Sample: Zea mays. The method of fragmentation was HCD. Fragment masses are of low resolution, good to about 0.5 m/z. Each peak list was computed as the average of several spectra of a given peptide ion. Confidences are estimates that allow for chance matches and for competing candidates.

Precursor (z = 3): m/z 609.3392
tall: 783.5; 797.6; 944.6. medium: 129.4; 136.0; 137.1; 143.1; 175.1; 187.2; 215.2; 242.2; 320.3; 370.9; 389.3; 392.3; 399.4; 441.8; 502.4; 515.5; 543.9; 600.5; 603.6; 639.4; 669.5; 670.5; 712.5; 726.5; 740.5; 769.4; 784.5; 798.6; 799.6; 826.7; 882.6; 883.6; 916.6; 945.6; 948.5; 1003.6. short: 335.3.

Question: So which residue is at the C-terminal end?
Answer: Arginine [R].

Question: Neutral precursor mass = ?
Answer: Result 1824.996 Da; calc: (m/z − 1.00728) × 3.

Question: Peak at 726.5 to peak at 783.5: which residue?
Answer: The match is glycine (G): gap 57.0, residue mass 57.0.

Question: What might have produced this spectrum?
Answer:
1. RVVVTGGAGFVGSHLVDR - 0.99

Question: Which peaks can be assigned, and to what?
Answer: 175.1 is y1 | 389.3 is y3 | 502.4 is y4 | 639.4 is y5 | 320.3 is y5^2+ | 726.5 is y6 | 783.5 is y7 | 392.3 is y7^2+ | 882.6 is y8 | 515.5 is y9^2+ | 543.9 is y10^2+ | 669.5 is b7 | 335.3 is b7^2+ | 740.5 is b8 | 370.9 is b8^2+ | 797.6 is b9 | 399.4 is b9^2+ | 944.6 is b10 | 769.4 is b16^2+ | 826.7 is b17^2+ or y17-18^2+ | 603.6 is precursor-18^3+ | 670.5 is b7 iso1 | 784.5 is y7 iso1 | 798.6 is b9 iso1 | 883.6 is y8 iso1 | 945.6 is b10 iso1

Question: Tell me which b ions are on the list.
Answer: b7, b8, b9, b10 and b16.